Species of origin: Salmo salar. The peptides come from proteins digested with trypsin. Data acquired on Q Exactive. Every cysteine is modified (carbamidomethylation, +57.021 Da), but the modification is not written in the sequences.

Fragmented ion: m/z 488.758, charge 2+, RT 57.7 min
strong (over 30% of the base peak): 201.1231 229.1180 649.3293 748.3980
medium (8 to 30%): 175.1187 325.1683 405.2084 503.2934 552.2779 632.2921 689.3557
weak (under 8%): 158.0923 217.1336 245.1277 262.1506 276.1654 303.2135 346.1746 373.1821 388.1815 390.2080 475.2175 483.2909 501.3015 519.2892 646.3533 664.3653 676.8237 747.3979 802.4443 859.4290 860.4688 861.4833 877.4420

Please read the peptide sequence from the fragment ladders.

The neutral mass is 975.501 Da for the 2+ precursor at m/z 488.758.

Series: y; read from: C-terminus; start: water plus a proton (19.018):
y1 175.1187: +156.1009 = R
y3 405.2084: +230.0897 = a gap that could be E + T, or M + V
y4 552.2779: +147.0695 = F
y5 649.3293: +97.0514 = P
y6 748.3980: +99.0687 = V
y7 877.4420: +129.0440 = E
From the final y ion to the whole peptide (MH+): 99.07 = V

From these steps alone: VEVPF<gap 230.0897>R.

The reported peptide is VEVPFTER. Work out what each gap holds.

TE weighs 230.090, for the gap of 230.0897.
Its calculated mass is 975.503 Da, and the precursor gives 975.501.

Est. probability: 0.95
Competing matches: VEVPYVDR (prob. 0.05)
Peak labels, taking the likeliest candidate:
  175.1187 y1
  405.2084 y3
  552.2779 y4
  649.3293 y5
  325.1683 y5++
  748.3980 y6
  877.4420 y7
  229.1180 b2
  158.0923 y1-NH3
  388.1815 y3-NH3
  859.4290 y7-H2O
  201.1231 a2
  217.1336 internal PF-CO
  245.1277 internal PF
  346.1746 internal PFT
  475.2175 internal PFTE